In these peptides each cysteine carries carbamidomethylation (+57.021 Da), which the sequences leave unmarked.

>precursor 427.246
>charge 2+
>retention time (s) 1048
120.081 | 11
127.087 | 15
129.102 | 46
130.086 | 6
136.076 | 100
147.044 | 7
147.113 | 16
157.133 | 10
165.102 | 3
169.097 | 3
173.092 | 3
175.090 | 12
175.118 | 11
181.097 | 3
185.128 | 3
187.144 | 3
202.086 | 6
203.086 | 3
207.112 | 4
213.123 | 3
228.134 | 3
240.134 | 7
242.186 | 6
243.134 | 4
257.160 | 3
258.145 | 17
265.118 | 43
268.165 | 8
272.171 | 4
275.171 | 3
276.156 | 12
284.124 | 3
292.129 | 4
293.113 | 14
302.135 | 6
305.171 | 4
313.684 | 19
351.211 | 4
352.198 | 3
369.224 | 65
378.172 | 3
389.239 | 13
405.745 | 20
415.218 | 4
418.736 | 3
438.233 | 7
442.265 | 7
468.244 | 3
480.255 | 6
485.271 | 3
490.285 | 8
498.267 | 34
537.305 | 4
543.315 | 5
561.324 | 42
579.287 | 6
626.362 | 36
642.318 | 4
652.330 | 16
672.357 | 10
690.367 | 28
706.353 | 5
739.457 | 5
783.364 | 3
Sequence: NLKEPPR (confidence 99%)
Mods: none | Elemental formula: C37H64N12O11 | Intensity explained: 25% | Cleavages seen: 5 of 6 | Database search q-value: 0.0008 | Protein match: Follistatin-related protein 4 (Fstl4, Q5STE3) | Order not fixed by the main ion series: N1-L2
Interpreted peaks: 175.118: y1, 272.171: y2, 369.224: y3, 498.267: y4, 626.362: y5, 313.684: y5 2+, 228.134: b2, 485.271: b4, 351.211: y3-H2O, 352.198: y3-NH3, 480.255: y4-H2O, 305.171: y5-NH3 2+, 468.244: b4-NH3, 418.736: precursor-NH3 2+

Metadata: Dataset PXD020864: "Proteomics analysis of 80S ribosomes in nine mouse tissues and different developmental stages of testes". Sample origin: Mus musculus. Experimental condition: material: kidney; time: adult; extract: 80S ribosome (monosome) proteins. For digestion, trypsin was used. Setup: Orbitrap Fusion Lumos, HCD.